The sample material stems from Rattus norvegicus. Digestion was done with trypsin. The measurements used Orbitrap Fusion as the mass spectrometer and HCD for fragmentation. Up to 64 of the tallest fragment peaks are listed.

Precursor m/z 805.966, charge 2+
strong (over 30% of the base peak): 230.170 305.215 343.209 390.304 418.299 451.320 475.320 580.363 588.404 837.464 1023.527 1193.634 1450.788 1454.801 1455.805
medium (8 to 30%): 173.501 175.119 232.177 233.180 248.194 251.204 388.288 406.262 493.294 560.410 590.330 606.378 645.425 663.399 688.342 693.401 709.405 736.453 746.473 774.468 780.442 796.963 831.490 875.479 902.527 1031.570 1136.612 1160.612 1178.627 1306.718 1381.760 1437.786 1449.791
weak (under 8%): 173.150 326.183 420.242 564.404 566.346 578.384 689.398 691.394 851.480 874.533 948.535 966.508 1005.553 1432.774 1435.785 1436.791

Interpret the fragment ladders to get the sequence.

A neutral mass of 1609.917 Da follows from the precursor at m/z 805.966 with charge 2+.

y series, reading in from the C-terminus, initial value water plus a proton (19.018):
y1 451.320: +432.302 = K(+304.21)
y2 580.363: +129.043 = E
y3 709.405: +129.042 = E
y4 780.442: +71.037 = A
y5 837.464: +57.022 = G
y6 966.508: +129.044 = E
y7 1023.527: +57.019 = G
y8 1136.612: +113.085 = L/I
y9 1193.634: +57.022 = G
Remainder from the last y ion to MH+: 417.29 = L/I with the terminal +304.21

Series: b; read from: N-terminus; start: a proton (1.007):
b1 418.299: +417.292 = L/I with the terminal +304.21
b2 475.320: +57.021 = G
b3 588.404: +113.084 = L/I
b4 645.425: +57.021 = G
b5 774.468: +129.043 = E
b6 831.490: +57.022 = G
b7 902.527: +71.037 = A
b8 1031.570: +129.043 = E
b9 1160.612: +129.042 = E
Last b -> MH+ - H2O (whole peptide): 432.30 = K(+304.21)

Peptide: [TMTpro]-LGLGEGAEEK[TMTpro] | calculated mass: 1609.917 Da. The steps do not tell L from I, so the letters chosen there are not shown by the ladders.

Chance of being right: 99%
Peaks accounted for:
- y1 +K[TMTpro], 451.320
- y2 +E, 580.363
- y3 +E, 709.405
- y4 +A, 780.442
- y5 +G, 837.464
- y6 +E, 966.508
- y7 +G, 1023.527
- y8 +L, 1136.612
- y9 +G, 1193.634
- b1 +[TMTpro]-L, 418.299
- b2 +G, 475.320
- b3 +L, 588.404
- b4 +G, 645.425
- b5 +E, 774.468
- b6 +G, 831.490
- b7 +A, 902.527
- b8 +E, 1031.570
- b9 +E, 1160.612
- y3-H2O, 691.394
- a1, 390.304
- a3, 560.410
- a5, 746.473
- a7, 874.533
- p-H2O++, 796.963
- intact tag, 305.215